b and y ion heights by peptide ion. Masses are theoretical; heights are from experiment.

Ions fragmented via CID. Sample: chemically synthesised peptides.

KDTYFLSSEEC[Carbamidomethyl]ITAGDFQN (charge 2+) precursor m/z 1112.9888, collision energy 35
345.177|2% [b3] 408.188|7% [y3] 508.240|9% [b4] 523.215|3% [y4] 536.253|3% [b9(2+)]
580.236|13% [y5] 600.775|1% [b10(2+)] 651.273|19% [y6] 655.309|13% [b5] 680.790|2% [b11(2+)]
737.332|3% [b12(2+)] 752.321|47% [y7] 768.393|41% [b6] 787.856|11% [b13(2+)] 823.374|3% [b14(2+)]
851.885|5% [b15(2+)] 855.425|32% [b7] 865.405|15% [y8] 909.399|11% [b16(2+)] 942.457|17% [b8]
982.933|13% [b17(2+)] 1025.436|23% [y9] 1046.962|72% [b18(2+)] 1071.499|52% [b9] 1154.478|11% [y10]
1200.542|32% [b10] 1283.521|10% [y11] 1360.573|18% [b11] 1370.553|19% [y12] 1457.585|31% [y13]
1473.657|100% [b12] 1570.669|15% [y14] 1574.704|45% [b13] 1645.741|60% [b14] 1702.763|11% [b15]
1717.737|9% [y15] 1817.790|19% [b16] 1964.858|14% [b17] 1981.848|2% [y17]

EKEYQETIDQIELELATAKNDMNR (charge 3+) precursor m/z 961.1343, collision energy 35
387.187|8% [b3] 389.187|1% [y6(2+)] 420.202|18% [y3] 424.706|2% [y7(2+)] 475.230|4% [y8(2+)]
510.748|3% [y9(2+)] 511.245|2% [b8(2+)] 535.229|5% [y4] 550.251|6% [b4] 567.290|10% [y10(2+)]
568.759|2% [b9(2+)] 631.812|8% [y11(2+)] 632.788|5% [b10(2+)] 649.272|27% [y5] 678.309|6% [b5]
688.354|11% [y12(2+)] 689.330|3% [b11(2+)] 752.875|11% [y13(2+)] 753.852|7% [b12(2+)] 777.367|32% [y6]
807.352|7% [b6] 809.417|11% [y14(2+)] 810.394|5% [b13(2+)] 848.404|29% [y7] 873.446|39% [y15(2+)]
874.915|13% [b14(2+)] 908.400|6% [b7] 931.457|65% [b15(2+)] 949.452|93% [y8] 966.975|1% [b16(2+)]
987.502|35% [y17(2+)] 1017.499|3% [b17(2+)] 1020.489|34% [y9] 1021.484|23% [b8] 1038.026|92% [y18(2+)]
1053.018|2% [b18(2+)] 1102.547|98% [y19(2+)] 1117.065|4% [b19(2+)] 1133.573|20% [y10] 1136.511|10% [b9]
1166.576|55% [y20(2+)] 1174.087|2% [b20(2+)] 1231.600|21% [b21(2+)] 1248.108|100% [y21(2+)] 1262.616|16% [y11]
1264.569|7% [b10] 1297.120|2% [b22(2+)] 1312.629|79% [y22(2+)] 1354.142|2% [b23(2+)] 1375.700|8% [y12]
1376.677|5% [y23(2+)] 1377.653|5% [b11] 1504.742|7% [y13] 1506.696|4% [b12] 1617.827|2% [y14]
1619.780|2% [b13] 1745.885|2% [y15] 1748.823|3% [b14] 1860.912|1% [y16] 1861.907|2% [b15]

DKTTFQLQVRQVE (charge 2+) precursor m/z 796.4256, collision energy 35
244.129|3% [b2] 345.177|4% [b3] 375.187|1% [y3] 446.225|4% [b4] 500.283|1% [y8(2+)]
531.289|53% [y4] 573.817|2% [y9(2+)] 593.293|9% [b5] 609.336|9% [b10(2+)] 624.341|2% [y10(2+)]
630.357|31% [y5] 673.365|36% [b11(2+)] 674.865|4% [y11(2+)] 721.352|11% [b6] 722.899|100% [b12(2+)]
738.912|59% [y12(2+)] 758.416|40% [y6] 834.436|13% [b7] 871.500|36% [y7] 962.494|11% [b8]
999.558|43% [y8] 1061.563|27% [b9] 1146.627|29% [y9] 1217.664|14% [b10] 1247.674|28% [y10]
1345.722|1% [b11] 1348.722|28% [y11]

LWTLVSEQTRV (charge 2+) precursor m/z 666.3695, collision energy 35
274.187|6% [y2] 300.171|12% [b2] 375.235|7% [y3] 401.218|7% [b3] 409.722|3% [y7(2+)]
503.294|10% [y4] 514.302|7% [b4] 516.788|2% [y9(2+)] 607.830|100% [b10(2+)] 609.828|3% [y10(2+)]
613.371|20% [b5] 632.336|12% [y5] 700.403|5% [b6] 719.368|53% [y6] 818.437|21% [y7]
829.445|3% [b7] 931.521|9% [y8] 957.504|5% [b8] 1032.568|27% [y9] 1058.552|5% [b9]

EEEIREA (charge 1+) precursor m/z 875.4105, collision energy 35
259.092|4% [b2] 375.199|6% [y3] 388.135|13% [b3] 488.283|48% [y4] 501.219|5% [b4]
617.325|24% [y5] 657.320|31% [b5] 746.368|6% [y6] 786.363|100% [b6]

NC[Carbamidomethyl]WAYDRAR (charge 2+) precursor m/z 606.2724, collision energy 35
175.119|4% [y1] 246.156|29% [y2] 275.081|23% [b2] 340.677|1% [y5(2+)] 376.196|2% [y6(2+)]
402.257|100% [y3] 461.160|36% [b3] 469.236|30% [y7(2+)] 483.698|2% [b7(2+)] 517.284|7% [y4]
519.217|2% [b8(2+)] 532.197|26% [b4] 549.251|17% [y8(2+)] 680.347|4% [y5] 695.261|6% [b5]
751.385|12% [y6] 810.288|24% [b6] 937.464|6% [y7] 966.389|10% [b7] 1037.426|17% [b8]

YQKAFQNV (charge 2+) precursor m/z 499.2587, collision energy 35
232.129|13% [y2] 292.129|45% [b2] 353.698|2% [y6(2+)] 360.188|9% [y3] 383.698|3% [b6(2+)]
417.727|6% [y7(2+)] 420.224|12% [b3] 440.719|19% [b7(2+)] 491.261|13% [b4] 507.256|5% [y4]
578.293|11% [y5] 638.330|18% [b5] 706.388|100% [y6] 766.388|36% [b6] 834.447|6% [y7]
880.431|4% [b7]

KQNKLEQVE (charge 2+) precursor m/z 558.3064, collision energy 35
247.129|8% [y2] 257.161|2% [b2] 371.204|12% [b3] 375.187|5% [y3] 435.246|8% [b7(2+)]
484.780|100% [b8(2+)] 494.259|7% [y8(2+)] 499.299|11% [b4] 504.230|2% [y4] 612.383|9% [b5]
617.314|2% [y5] 741.425|17% [b6] 745.409|5% [y6] 859.452|15% [y7] 869.484|20% [b7]
968.552|4% [b8] 987.511|22% [y8]